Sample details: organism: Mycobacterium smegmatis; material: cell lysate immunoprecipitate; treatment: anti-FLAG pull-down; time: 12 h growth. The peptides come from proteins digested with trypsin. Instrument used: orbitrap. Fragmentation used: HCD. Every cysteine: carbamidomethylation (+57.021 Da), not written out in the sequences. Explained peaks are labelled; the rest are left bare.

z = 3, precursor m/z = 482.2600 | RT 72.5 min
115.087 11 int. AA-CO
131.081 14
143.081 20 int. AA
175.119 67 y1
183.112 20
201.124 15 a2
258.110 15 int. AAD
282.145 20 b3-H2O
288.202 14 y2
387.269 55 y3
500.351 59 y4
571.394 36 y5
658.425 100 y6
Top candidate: EVAADDSVSAIVLR (very likely, 90%)
Chemical formula: C61H105N17O23
Observed mass: 1443.758 Da
Order taken from the database: E1-V8